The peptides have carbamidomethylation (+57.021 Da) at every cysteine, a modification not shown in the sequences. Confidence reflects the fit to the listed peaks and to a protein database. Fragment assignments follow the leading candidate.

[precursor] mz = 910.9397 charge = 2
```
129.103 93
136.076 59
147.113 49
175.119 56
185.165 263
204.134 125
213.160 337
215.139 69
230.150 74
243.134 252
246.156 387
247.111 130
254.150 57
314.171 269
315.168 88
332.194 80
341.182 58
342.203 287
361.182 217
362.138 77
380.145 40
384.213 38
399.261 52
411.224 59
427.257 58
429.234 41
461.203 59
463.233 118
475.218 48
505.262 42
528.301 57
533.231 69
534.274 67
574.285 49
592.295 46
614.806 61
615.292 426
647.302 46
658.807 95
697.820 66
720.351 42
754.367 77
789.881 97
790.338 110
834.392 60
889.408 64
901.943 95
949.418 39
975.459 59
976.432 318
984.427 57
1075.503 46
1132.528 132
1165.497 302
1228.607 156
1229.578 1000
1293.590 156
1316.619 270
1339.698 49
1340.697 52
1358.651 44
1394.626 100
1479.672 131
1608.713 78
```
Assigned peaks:
  1165.497 y10
  314.171 b3
  243.134 b2
  1293.590 y11
  204.134 y2
  463.233 y4
  1394.626 y12
  789.881 y14++
  901.943 p-H2O++
  129.103 y1-H2O
  315.168 y3-NH3
  332.194 y3
  754.367 y13++
  215.139 a2
  534.274 y5
  697.820 y12++
  834.392 y7
  427.257 b4
  528.301 b5
  399.261 a4
  147.113 y1
  475.218 y8++
  647.302 y11++
  1358.651 b12
  720.351 y6
  949.418 y8
Ranking:
1. LEALTKSEDNWAMQGK | 0.90
Monoisotopic mass: 1819.8774 Da | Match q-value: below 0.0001 | Residues the ladder does not order: L1-E2, S7-E8

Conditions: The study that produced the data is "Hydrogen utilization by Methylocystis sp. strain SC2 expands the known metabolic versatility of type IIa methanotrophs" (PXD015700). The biological material was derived from Methylocystis hydrogenophila. Sample details: strain: SC2; material: cells. Protease: trypsin. MS/MS acquired on Q Exactive.